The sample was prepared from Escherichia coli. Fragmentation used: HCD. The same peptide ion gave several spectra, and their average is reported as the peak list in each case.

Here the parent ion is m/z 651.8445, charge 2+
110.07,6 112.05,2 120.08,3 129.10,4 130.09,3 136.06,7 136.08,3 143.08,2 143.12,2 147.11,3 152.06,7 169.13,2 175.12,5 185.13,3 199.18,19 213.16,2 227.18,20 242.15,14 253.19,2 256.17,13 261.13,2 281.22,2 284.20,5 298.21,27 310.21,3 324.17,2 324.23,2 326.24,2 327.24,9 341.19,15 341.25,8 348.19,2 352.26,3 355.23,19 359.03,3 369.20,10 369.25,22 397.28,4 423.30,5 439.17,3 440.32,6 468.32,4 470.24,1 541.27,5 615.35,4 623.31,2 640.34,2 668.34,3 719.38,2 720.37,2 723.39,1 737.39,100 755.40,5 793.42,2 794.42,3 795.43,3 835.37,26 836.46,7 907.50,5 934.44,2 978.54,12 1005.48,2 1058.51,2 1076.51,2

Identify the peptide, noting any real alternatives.
LLAAVPVAEPS(+79.97)R (prob. 99%)

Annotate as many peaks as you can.
175.12 [y1], 439.17 [y3], 835.37 [y7], 934.44 [y8], 1005.48 [y9], 1076.51 [y10], 227.18 [b2], 298.21 [b3], 369.25 [b4], 468.32 [b5], 341.19 [y3-98], 470.24 [y4-98], 541.27 [y5-98], 640.34 [y6-98], 737.39 [y7-98], 369.20 [y7-98^2], 836.46 [y8-98], 907.50 [y9-98], 978.54 [y10-98], 1058.51 [y10-18], 199.18 [a2], 341.25 [a4], 440.32 [a5], 143.08 [int AA], 185.13 [int LA], 242.15 [int AAV], 256.17 [int LAA], 355.23 [int LAAV]

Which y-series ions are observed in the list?
y1, y3, y7, y8, y9 and y10.